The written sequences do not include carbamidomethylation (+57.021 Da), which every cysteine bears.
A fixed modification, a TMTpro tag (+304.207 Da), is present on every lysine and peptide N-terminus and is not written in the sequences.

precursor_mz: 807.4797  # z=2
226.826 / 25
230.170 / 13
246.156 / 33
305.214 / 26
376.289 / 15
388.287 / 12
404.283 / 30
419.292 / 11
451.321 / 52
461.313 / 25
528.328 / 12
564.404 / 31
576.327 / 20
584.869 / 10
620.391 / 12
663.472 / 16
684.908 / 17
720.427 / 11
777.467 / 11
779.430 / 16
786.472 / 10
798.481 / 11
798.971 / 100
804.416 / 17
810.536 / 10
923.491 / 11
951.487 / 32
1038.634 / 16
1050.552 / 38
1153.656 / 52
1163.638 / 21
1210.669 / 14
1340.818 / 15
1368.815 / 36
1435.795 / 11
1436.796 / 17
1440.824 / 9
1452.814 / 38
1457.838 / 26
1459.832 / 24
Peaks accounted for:
451.321: y1
564.404: y2
663.472: y3
810.536: y4
1038.634: y6
1153.656: y7
1210.669: y8
404.283: b1
576.327: b3
804.416: b5
951.487: b6
1050.552: b7
1163.638: b8
376.289: a1
923.491: a6
798.481: precursor-18^2
798.971: precursor-17^2
305.214: intact tag
ID: VGDNNFVIK
Probability: 0.99
Not ruled out: n/a
PTMs: only the fixed ones; Mass error: +0.9 ppm; Bond coverage: 7 of 8; Protein match: General secretion pathway protein C (gspC, Q6MMM7); Protein's organism: Bdellovibrio bacteriovorus

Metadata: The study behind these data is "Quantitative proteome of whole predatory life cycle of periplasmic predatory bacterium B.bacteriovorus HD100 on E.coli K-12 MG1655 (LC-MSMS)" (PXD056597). The biological material was derived from Bdellovibrio bacteriovorus HD100. For digestion, trypsin was used. The mass spectrometer was Orbitrap Fusion Lumos.